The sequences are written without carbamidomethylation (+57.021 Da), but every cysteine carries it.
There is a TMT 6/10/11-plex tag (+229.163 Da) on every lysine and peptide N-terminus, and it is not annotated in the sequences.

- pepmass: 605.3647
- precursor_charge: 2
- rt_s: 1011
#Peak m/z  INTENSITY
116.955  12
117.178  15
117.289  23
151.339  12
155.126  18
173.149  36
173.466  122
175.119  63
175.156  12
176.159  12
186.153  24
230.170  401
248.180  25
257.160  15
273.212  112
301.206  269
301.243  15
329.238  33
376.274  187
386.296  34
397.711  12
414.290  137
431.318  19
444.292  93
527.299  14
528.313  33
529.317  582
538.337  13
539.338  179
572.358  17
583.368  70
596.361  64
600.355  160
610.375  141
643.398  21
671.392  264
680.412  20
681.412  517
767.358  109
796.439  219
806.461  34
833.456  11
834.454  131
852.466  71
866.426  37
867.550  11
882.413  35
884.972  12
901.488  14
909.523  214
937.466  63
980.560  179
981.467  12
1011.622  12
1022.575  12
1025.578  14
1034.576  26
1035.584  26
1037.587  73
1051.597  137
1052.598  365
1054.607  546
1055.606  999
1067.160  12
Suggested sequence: ALDAAYK
Confidence in the match: 99%
Mods: only the fixed ones | Mass error: -1.8 ppm | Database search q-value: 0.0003 | Precursor neutral mass: 1208.715 Da
Peak annotations: 529.317 -> b3; 681.412 -> y4; 230.170 -> whole tag; 301.206 -> b1; 671.392 -> b5; 796.439 -> y5; 909.523 -> y6; 376.274 -> y1; 539.338 -> y2; 600.355 -> b4; 610.375 -> y3; 414.290 -> b2; 834.454 -> b6; 273.212 -> a1; 596.361 -> parent-H2O 2+; 806.461 -> a6; 386.296 -> a2; 643.398 -> a5; 572.358 -> a4

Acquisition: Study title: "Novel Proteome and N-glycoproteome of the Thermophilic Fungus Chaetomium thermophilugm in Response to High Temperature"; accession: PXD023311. The biological material was derived from Thermochaetoides thermophila. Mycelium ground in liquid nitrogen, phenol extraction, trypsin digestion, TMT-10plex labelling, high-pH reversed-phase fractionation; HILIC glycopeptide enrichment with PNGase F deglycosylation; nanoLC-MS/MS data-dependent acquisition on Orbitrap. Sample details: strain: CGMCC 3.17990; material: mycelium; medium: CCM medium; time: 3 days growth; temperature: 30, 50 and 55 °C mixed in one TMT set; fraction: 4. The digest was prepared with trypsin. Instrument = Q Exactive Plus; fragmentation = HCD.